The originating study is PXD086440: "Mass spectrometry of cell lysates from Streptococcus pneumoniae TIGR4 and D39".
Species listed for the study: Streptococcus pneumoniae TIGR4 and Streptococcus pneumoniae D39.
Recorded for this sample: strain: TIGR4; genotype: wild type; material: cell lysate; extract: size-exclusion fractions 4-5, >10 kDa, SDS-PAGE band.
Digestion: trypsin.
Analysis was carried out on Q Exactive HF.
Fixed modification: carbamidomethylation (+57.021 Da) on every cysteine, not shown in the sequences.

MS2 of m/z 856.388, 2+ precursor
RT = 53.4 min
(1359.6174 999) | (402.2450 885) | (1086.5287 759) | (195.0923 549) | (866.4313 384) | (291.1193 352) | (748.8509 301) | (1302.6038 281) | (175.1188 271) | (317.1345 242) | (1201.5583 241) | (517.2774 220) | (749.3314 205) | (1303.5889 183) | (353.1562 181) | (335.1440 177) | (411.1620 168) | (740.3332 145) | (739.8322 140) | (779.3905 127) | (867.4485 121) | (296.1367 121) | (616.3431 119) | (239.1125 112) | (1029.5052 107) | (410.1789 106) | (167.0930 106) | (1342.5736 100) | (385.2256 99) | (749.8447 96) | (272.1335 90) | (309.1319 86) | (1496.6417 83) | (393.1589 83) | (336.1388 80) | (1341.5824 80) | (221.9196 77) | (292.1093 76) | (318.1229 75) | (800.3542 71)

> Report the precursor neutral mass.
1710.761 Da, which is the difference m/z − 1.00728 multiplied by 2.

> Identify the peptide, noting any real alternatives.
NTHGTDGYSYVDLNR
Match confidence: 99%

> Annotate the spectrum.
175.1188	y(1)
239.1125	internal TH
272.1335	y(2)-NH3
296.1367	internal THG
335.1440	b(3)-H2O
353.1562	b(3)
385.2256	y(3)-NH3
393.1589	b(4)-NH3
402.2450	y(3)
410.1789	b(4)
411.1620	internal HGTD
517.2774	y(4)
616.3431	y(5)
739.8322	y(13)-H2O++
740.3332	y(13)-NH3++
748.8509	y(13)++
779.3905	y(6)
866.4313	y(7)
1029.5052	y(8)
1086.5287	y(9)
1201.5583	y(10)
1302.6038	y(11)
1341.5824	y(12)-H2O
1342.5736	y(12)-NH3
1359.6174	y(12)

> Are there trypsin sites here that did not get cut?
There are none.